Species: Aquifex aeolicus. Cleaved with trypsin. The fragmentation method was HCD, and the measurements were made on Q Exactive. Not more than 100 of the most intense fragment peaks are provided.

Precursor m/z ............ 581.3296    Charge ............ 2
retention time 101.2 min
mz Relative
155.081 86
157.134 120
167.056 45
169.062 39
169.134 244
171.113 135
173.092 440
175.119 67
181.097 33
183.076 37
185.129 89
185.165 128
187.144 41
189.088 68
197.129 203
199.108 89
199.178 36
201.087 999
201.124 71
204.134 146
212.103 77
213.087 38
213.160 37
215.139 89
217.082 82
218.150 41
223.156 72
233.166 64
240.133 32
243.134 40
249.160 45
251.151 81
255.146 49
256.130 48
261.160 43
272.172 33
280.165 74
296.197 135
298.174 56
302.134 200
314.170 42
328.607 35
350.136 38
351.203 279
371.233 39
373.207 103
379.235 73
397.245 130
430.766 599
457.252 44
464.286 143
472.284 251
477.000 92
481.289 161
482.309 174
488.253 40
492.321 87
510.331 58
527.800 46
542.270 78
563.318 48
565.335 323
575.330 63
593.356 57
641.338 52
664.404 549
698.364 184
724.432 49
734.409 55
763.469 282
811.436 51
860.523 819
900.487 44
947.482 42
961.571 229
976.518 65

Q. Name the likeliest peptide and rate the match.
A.
1) AETPVVTIFGK	99%

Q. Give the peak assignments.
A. 204.134 [y(2)+] | 351.203 [y(3)+] | 464.286 [y(4)+] | 565.335 [y(5)+] | 664.404 [y(6)+] | 763.469 [y(7)+] | 860.523 [y(8)+] | 430.766 [y(8)++] | 961.571 [y(9)+] | 481.289 [y(9)++] | 201.087 [b(2)+] | 302.134 [b(3)+] | 472.284 [y(9)-H2O++] | 183.076 [b(2)-H2O+] | 173.092 [a(2)+] | 169.134 [internal-PV-CO] | 171.113 [internal-TP-CO] | 181.097 [internal-TP-H2O] | 187.144 [internal-TI-CO] | 197.129 [internal-PV] | 199.108 [internal-TP] | 201.124 [internal-VT] | 215.139 [internal-TI] | 233.166 [internal-IF-CO] | 261.160 [internal-IF] | 280.165 [internal-TPV-H2O] | 296.197 [internal-PVV] | 298.174 [internal-TPV] | 397.245 [internal-TPVV] | 510.331 [internal-PVVTI]

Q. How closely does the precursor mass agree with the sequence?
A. We calculate m/z 581.3293, so the error is +0.4 ppm.

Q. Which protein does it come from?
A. (R)-citramalate synthase (cimA, O66682), residues 96 to 106.

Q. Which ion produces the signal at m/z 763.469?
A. m/z 763.469 is labelled y(7)+, which refers to the last 7 residues (VVTIFGK), charge 1+.

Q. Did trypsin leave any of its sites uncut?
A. Missed sites: 0.